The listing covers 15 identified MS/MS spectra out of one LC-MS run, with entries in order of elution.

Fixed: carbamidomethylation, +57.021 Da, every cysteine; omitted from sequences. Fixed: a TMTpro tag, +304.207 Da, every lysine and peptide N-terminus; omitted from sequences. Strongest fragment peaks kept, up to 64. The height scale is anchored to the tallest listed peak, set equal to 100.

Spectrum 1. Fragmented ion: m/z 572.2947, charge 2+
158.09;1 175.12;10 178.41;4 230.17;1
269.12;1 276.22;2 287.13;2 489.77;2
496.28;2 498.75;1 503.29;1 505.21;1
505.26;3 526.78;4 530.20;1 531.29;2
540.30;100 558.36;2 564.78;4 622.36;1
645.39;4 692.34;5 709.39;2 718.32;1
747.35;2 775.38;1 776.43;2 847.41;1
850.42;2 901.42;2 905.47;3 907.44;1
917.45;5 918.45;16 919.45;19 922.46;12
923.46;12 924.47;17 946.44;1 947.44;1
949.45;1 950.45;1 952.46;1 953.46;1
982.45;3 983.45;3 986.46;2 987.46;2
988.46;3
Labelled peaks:
y1-NH3	158.09
y1	175.12
y2-NH3	287.13
y4-NH3	505.21
p-CH4SO++	540.30
b3-CH4SO	558.36
b3	622.36
b4-CH4SO	645.39
y6	692.34
b4	709.39
b5-CH4SO	776.43
b6-CH4SO	905.47
Proposed peptide: M[+15.9949]GLSMER
P(correct): 0.90
Share of listed intensity explained: 49%

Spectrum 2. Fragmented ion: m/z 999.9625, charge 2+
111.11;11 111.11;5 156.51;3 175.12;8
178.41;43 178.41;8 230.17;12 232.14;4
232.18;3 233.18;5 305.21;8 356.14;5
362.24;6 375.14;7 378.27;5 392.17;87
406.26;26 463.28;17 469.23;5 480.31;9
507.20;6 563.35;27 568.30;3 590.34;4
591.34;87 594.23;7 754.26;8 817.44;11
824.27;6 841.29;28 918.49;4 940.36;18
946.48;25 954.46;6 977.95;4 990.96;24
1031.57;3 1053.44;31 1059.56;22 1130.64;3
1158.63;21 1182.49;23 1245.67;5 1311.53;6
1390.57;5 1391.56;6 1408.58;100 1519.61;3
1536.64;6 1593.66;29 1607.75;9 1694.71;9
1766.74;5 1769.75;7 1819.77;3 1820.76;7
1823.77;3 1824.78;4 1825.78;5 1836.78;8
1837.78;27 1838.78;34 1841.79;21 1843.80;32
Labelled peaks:
y1	175.12
y2	232.14
intact tag	305.21
int(PEE)	356.14
y3-NH3	375.14
a1	378.27
y3	392.17
b1	406.26
b2	463.28
int(PEEL)	469.23
y4	507.20
a3	563.35
int(PEELV)	568.30
b3	591.34
y5	594.23
y6	754.26
b5	817.44
y7-NH3	824.27
y7	841.29
a6	918.49
y8	940.36
b6	946.48
p-H2O++	990.96
a7	1031.57
y9	1053.44
b7	1059.56
a8	1130.64
b8	1158.63
y10	1182.49
b9	1245.67
y11	1311.53
y12-H2O	1390.57
y12-NH3	1391.56
y12	1408.58
y13-NH3	1519.61
y13	1536.64
y14	1593.66
b12	1607.75
Proposed peptide: TGQPEELVSCSDCGR
P(correct): 0.99
Share of listed intensity explained: 71%

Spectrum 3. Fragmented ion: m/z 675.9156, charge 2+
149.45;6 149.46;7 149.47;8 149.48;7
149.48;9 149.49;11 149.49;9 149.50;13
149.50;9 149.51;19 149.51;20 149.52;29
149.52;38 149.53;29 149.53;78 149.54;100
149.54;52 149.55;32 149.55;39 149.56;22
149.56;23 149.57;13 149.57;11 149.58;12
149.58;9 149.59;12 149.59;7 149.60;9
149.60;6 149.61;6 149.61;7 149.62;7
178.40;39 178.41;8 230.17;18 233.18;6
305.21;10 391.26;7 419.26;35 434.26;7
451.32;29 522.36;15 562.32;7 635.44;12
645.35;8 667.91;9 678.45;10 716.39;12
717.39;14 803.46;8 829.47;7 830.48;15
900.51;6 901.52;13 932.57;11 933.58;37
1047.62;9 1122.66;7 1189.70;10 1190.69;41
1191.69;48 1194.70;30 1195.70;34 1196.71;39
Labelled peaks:
intact tag	305.21
a1	391.26
b1	419.26
y1	451.32
y2	522.36
y3	635.44
b3	645.35
b4	716.39
b5	829.47
b6	900.51
y6	932.57
Proposed peptide: NPEALAK
P(correct): 0.90
Share of listed intensity explained: 13%

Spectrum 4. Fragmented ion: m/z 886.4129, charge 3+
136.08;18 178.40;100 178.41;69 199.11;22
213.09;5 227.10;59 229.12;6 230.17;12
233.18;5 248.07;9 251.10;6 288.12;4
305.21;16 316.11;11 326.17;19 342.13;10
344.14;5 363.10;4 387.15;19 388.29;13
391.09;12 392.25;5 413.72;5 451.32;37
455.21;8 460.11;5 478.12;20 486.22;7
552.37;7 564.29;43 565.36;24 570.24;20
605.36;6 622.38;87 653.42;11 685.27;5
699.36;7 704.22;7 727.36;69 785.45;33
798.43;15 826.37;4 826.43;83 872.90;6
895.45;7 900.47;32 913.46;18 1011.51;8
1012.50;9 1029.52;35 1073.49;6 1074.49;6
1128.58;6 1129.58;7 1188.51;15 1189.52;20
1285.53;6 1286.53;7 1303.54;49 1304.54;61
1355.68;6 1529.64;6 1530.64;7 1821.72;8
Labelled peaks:
imm Y	136.08
int(PE-CO)	199.11
int(DP)	213.09
int(PE)	227.10
int(EV)	229.12
int(SC)	248.07
intact tag	305.21
int(PEV)	326.17
int(DPE)	342.13
int(VED)	344.14
int(SCD)	363.10
int(CDD)	391.09
b1	392.25
y1	451.32
int(PEVE)	455.21
int(SCDD)	478.12
b3	564.29
y2	565.36
int(PEVED)	570.24
y3-NH3	605.36
y3	622.38
a4	699.36
b4	727.36
y4	785.45
a5	798.43
b5	826.43
b6-H2O	895.45
y5	900.47
b6	913.46
y6-H2O	1011.51
y6-H2O isotope	1012.50
y6	1029.52
b7	1073.49
y7	1128.58
y7 isotope	1129.58
b8	1188.51
b8 isotope	1189.52
b9-H2O	1285.53
b9-H2O isotope	1286.53
b9	1303.54
b9 isotope	1304.54
b11	1529.64
b11 isotope	1530.64
Proposed peptide: SGDYVSCDDPEVEDYGNK
P(correct): 0.99
Share of listed intensity explained: 75%

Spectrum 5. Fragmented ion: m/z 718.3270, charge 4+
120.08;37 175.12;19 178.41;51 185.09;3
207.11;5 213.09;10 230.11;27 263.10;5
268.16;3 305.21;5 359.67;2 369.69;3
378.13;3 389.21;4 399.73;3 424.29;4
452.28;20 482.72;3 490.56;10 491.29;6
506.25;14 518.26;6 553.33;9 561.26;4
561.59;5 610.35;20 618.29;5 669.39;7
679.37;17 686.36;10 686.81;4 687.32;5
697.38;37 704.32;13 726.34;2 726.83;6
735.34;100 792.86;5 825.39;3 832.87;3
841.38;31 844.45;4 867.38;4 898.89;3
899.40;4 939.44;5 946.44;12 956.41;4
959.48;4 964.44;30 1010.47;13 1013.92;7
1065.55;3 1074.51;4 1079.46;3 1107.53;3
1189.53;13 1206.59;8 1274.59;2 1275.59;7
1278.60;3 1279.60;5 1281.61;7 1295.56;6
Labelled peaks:
imm F	120.08
y1	175.12
int(DP-CO)	185.09
int(DP)	213.09
int(FD)	263.10
intact tag	305.21
int(FDD)	378.13
y3	389.21
a1	424.29
b1	452.28
y8++	482.72
y12+++	490.56
int(DPHR)	506.25
y4	518.26
b2	553.33
y14+++	561.26
y14+++ isotope	561.59
b3	610.35
y10++	618.29
a4	669.39
b4-H2O	679.37
y11++	686.81
y11++ isotope	687.32
b4	697.38
y6	704.32
y12-H2O++	726.34
y12-NH3++	726.83
y12++	735.34
y13++	792.86
y14-NH3++	832.87
y14++	841.38
b5	844.45
y7	867.38
y15++	898.89
b21+++	899.40
y16++	956.41
b6	959.48
y8	964.44
y17++	1013.92
b7	1074.51
y9	1079.46
b8	1189.53
Proposed peptide: FTGSFDDDPDPHRDPYGEEVDR
P(correct): 0.99
Share of listed intensity explained: 72%

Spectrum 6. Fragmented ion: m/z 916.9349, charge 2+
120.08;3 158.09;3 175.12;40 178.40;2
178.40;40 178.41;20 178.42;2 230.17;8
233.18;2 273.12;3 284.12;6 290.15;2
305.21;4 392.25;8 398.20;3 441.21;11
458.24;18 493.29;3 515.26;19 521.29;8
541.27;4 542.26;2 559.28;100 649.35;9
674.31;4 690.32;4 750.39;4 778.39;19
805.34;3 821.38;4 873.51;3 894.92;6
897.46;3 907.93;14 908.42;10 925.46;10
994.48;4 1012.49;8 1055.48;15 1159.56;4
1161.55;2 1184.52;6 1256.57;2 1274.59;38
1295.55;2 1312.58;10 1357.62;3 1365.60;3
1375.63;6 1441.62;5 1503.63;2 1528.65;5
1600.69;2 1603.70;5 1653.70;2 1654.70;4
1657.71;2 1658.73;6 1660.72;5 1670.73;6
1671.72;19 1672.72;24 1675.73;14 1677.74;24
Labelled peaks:
imm F	120.08
y1-NH3	158.09
y1	175.12
y2-NH3	273.12
int(PAD)	284.12
y2	290.15
intact tag	305.21
b1	392.25
y4-NH3	441.21
y4	458.24
a2	493.29
b2	521.29
y5-H2O	541.27
y5-NH3	542.26
y5	559.28
b3	649.35
y6	674.31
a4	750.39
b4	778.39
y7	821.38
a5	897.46
p-H2O++	907.93
y8	908.42
b5	925.46
b6-H2O	994.48
b6	1012.49
y9	1055.48
b7	1159.56
y10	1184.52
b8-H2O	1256.57
b8	1274.59
y11-NH3	1295.55
y11	1312.58
b9-H2O	1357.62
b9	1375.63
y12	1441.62
b12	1658.73
Proposed peptide: SEQEFSFDTPADR
P(correct): 0.99
Share of listed intensity explained: 63%

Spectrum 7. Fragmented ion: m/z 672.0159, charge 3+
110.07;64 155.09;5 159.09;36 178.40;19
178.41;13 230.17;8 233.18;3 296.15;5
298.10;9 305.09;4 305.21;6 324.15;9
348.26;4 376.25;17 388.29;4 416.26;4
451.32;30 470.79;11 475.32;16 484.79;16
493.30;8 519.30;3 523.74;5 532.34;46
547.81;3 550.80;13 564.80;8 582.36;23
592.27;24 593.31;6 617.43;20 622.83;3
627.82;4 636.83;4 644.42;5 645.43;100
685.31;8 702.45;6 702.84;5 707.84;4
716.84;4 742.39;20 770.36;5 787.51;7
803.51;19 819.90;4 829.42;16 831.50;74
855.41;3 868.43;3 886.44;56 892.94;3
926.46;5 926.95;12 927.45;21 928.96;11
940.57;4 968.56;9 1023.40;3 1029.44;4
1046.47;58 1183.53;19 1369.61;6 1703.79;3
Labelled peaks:
imm H	110.07
imm W	159.09
int(WH-CO)	296.15
int(HC)	298.10
int(CGS)	305.09
intact tag	305.21
int(WH)	324.15
a1	348.26
b1	376.25
y1	451.32
b2	475.32
b6++	484.79
y6++	523.74
b3	532.34
b7++	564.80
y2	582.36
y7++	592.27
b8++	593.31
a4	617.43
b9-H2O++	627.82
b9++	636.83
b4	645.43
y8++	685.31
b10-H2O++	707.84
b10++	716.84
y3	742.39
y10++	770.36
a5	803.51
y11++	819.90
y4	829.42
b5	831.50
y5-H2O	868.43
y5	886.44
a6	940.57
b6	968.56
y6-NH3	1029.44
y6	1046.47
y7	1183.53
y8	1369.61
Proposed peptide: AVGIWHCGSCMK
P(correct): 0.99
Share of listed intensity explained: 81%

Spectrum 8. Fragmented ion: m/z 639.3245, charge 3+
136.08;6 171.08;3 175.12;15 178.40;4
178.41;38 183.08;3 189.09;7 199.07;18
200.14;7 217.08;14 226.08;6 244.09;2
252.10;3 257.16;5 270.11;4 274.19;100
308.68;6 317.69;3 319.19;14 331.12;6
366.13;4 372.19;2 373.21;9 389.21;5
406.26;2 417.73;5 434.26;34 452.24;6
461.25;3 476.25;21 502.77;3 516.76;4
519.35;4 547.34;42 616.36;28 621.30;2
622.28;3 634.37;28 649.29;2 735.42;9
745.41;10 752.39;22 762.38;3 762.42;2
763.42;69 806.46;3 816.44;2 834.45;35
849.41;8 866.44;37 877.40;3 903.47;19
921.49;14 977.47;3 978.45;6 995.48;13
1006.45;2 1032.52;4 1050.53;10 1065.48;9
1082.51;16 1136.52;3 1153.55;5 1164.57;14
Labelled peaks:
imm Y	136.08
y1	175.12
int(SE-CO)	189.09
int(SE-H2O)	199.07
int(SE)	217.08
int(EN-H2O)	226.08
int(EN)	244.09
y2-NH3	257.16
y2	274.19
int(SEN)	331.12
int(YSD)	366.13
y3-NH3	372.19
y3	389.21
a1	406.26
b1	434.26
y4	476.25
a2	519.35
b2	547.34
b3-H2O	616.36
y5-H2O	621.30
y5-NH3	622.28
b3	634.37
a4	735.42
b4-H2O	745.41
y6	752.39
b4	763.42
a5	806.46
b5-H2O	816.44
b5	834.45
y7-NH3	849.41
y7	866.44
b6-H2O	903.47
b6	921.49
y8-H2O	977.47
y8-NH3	978.45
y8	995.48
b7-H2O	1032.52
b7	1050.53
y9-NH3	1065.48
y9	1082.51
y10-NH3	1136.52
y10	1153.55
b8	1164.57
Proposed peptide: EISEASENIYSDVR
P(correct): 0.99
Share of listed intensity explained: 84%

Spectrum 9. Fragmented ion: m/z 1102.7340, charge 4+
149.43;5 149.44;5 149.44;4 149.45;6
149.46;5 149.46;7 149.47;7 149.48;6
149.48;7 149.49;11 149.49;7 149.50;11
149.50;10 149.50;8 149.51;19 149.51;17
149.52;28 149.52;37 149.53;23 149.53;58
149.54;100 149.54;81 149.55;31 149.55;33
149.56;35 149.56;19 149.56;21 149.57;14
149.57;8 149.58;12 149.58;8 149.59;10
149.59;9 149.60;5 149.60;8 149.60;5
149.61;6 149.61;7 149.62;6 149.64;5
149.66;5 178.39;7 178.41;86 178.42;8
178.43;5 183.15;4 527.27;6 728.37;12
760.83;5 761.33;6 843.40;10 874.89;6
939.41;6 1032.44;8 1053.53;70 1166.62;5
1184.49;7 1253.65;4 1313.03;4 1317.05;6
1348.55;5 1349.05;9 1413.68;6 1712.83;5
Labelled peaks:
y8++	527.27
y5	728.37
b10++	760.83
b10++ isotope	761.33
y6	843.40
b12++	874.89
b13++	939.41
b15++	1032.44
y8	1053.53
y9	1166.62
y10	1253.65
b20++	1313.03
b21++	1348.55
b21++ isotope	1349.05
y11	1413.68
y14	1712.83
Proposed peptide: HTEDREEGM[+15.9949]DVEEGEMGDEEAPTTCSIPIDYNLYR
P(correct): 0.90
Share of listed intensity explained: 17%

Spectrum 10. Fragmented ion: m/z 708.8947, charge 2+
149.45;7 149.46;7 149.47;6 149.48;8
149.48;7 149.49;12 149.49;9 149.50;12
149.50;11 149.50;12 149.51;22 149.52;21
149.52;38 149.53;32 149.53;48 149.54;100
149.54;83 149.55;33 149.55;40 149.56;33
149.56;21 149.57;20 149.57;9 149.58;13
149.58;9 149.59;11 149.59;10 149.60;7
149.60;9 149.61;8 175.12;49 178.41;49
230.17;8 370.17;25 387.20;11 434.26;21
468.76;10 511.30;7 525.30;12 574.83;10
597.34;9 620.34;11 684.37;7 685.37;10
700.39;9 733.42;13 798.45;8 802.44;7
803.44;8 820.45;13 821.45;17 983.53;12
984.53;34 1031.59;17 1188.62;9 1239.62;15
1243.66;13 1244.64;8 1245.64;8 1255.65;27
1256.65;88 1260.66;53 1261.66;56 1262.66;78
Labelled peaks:
y1	175.12
y3-NH3	370.17
y3	387.20
b1	434.26
y5	597.34
b2	620.34
y6	684.37
b3	733.42
b4-H2O	802.44
b4	820.45
y8	983.53
Proposed peptide: EWLSPLPDR
P(correct): 0.90
Share of listed intensity explained: 13%

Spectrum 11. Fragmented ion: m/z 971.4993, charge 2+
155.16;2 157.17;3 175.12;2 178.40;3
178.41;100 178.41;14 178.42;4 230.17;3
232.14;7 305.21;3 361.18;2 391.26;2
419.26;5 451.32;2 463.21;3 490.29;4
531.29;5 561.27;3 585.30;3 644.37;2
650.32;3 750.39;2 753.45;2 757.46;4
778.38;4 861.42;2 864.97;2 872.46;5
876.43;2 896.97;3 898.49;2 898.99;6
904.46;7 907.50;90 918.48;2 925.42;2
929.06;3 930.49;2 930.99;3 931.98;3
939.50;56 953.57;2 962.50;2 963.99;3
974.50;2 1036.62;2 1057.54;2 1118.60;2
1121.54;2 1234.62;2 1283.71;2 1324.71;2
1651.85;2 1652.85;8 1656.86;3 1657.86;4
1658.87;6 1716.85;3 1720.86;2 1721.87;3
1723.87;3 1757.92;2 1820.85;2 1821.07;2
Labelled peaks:
y1	175.12
y2	232.14
intact tag	305.21
y3	361.18
a1	391.26
b1	419.26
b2	490.29
y5	531.29
y6	644.37
b3	650.32
a4	750.39
y7	757.46
b4	778.38
b5-CH4SO	861.42
b5	925.42
p-CH4SO++	939.50
y9-CH4SO	953.57
p-H2O++	962.50
b6-CH4SO	974.50
b7-CH4SO	1121.54
b8-CH4SO	1234.62
Proposed peptide: NACQM[+15.9949]LM[+15.9949]ILGLEGR
P(correct): 0.90
Share of listed intensity explained: 26%

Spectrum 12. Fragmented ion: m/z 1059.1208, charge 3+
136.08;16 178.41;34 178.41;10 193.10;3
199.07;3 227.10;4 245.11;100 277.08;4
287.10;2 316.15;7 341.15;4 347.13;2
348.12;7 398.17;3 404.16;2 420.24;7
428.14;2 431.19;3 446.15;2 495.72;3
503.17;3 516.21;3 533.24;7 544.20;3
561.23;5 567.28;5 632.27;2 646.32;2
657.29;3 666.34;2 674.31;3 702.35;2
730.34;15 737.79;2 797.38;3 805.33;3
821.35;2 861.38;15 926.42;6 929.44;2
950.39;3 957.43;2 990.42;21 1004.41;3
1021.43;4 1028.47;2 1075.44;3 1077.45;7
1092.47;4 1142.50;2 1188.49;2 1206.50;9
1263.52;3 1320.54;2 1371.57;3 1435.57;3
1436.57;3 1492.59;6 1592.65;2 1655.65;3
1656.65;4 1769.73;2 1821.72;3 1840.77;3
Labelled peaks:
imm Y	136.08
y2-H2O	227.10
y2	245.11
int(M[+15.9949]E)	277.08
int(GGDG)	287.10
y3	316.15
int(PEN)	341.15
int(MES)	348.12
int(PENG)	398.17
b1	420.24
int(PENGY)	561.23
b2	567.28
b3-CH4SO	666.34
int(PENGYL)	674.31
a3	702.35
b3	730.34
b4-CH4SO	797.38
b4	861.38
b5-CH4SO	926.42
b5	990.42
b6	1077.45
y10-H2O	1092.47
b7-CH4SO	1142.50
b7-H2O	1188.49
b7	1206.50
b8	1263.52
b9	1320.54
b10-CH4SO	1371.57
b10	1435.57
b10 isotope	1436.57
b11	1492.59
b12	1655.65
b12 isotope	1656.65
Proposed peptide: DM[+15.9949]YMESEGGDGYLAPENGYLM[+15.9949]EAAPE
P(correct): 0.99
Share of listed intensity explained: 70%

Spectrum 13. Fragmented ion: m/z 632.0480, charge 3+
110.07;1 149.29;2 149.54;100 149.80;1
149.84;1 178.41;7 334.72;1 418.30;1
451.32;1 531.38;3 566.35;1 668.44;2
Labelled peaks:
imm H	110.07
b3++	334.72
b1	418.30
y1	451.32
b2	531.38
y2	566.35
b3	668.44
Proposed peptide: ILHLPTYSVDK
P(correct): 0.90
Share of listed intensity explained: 9%

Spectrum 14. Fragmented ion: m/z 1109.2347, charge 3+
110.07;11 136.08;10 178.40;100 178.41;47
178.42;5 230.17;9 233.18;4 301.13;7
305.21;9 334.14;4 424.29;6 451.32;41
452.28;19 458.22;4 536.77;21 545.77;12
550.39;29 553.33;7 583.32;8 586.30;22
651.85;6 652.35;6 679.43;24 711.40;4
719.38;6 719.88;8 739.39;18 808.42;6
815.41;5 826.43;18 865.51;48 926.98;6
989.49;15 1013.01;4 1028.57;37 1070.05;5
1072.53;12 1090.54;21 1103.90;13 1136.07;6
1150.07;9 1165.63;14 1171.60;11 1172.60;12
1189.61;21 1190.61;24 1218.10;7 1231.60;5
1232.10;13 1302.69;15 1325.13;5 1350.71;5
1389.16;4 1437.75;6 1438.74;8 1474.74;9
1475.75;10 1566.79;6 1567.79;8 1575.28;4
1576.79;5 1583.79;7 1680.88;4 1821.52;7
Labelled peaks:
imm H	110.07
imm Y	136.08
int(HY)	301.13
intact tag	305.21
a1	424.29
y1	451.32
b1	452.28
y2	550.39
b2	553.33
y6++	583.32
y3	679.43
a4	711.40
y9++	719.38
y9++ isotope	719.88
b4	739.39
b5-H2O	808.42
b5	826.43
y4	865.51
b6	989.49
y5	1028.57
b7-H2O	1072.53
b7	1090.54
y6	1165.63
b8-H2O	1171.60
b8-H2O isotope	1172.60
b8	1189.61
b8 isotope	1190.61
b9	1302.69
y8	1350.71
y9	1437.75
y9 isotope	1438.74
b11	1474.74
b11 isotope	1475.75
y10	1566.79
y10 isotope	1567.79
Proposed peptide: FTGESYTVLGDTAIESGQHYWEVK
P(correct): 0.99
Share of listed intensity explained: 59%

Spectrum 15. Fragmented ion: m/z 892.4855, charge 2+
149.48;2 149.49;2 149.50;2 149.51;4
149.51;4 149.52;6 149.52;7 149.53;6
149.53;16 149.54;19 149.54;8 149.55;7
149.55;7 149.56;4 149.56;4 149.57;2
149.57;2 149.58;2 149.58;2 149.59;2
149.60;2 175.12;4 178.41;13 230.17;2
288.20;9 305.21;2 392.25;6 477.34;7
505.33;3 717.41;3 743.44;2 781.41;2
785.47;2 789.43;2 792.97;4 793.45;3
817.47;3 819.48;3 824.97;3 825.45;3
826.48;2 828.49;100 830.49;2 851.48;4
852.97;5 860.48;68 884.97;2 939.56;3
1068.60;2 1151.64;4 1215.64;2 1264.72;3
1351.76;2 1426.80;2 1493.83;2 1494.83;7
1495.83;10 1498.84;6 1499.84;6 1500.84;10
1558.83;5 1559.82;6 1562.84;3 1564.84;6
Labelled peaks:
y1	175.12
y2	288.20
intact tag	305.21
b1	392.25
a2	477.34
b2	505.33
b4-CH4SO	717.41
y6	743.44
b4	781.41
y7-CH4SO	826.48
b5-CH4SO	830.49
p-CH4SO++	860.48
y8-CH4SO	939.56
y9-CH4SO	1068.60
y10-CH4SO	1215.64
Proposed peptide: SIM[+15.9949]ELM[+15.9949]NVLELR
P(correct): 0.90
Share of listed intensity explained: 26%

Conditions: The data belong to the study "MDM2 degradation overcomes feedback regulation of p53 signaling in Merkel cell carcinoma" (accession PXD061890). Origin (species): Homo sapiens. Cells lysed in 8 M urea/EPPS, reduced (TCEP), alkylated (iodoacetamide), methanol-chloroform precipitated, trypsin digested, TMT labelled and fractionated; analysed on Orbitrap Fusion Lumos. Digestion of the proteins employed trypsin. Which instrument and fragmentation? Orbitrap Fusion Lumos and HCD.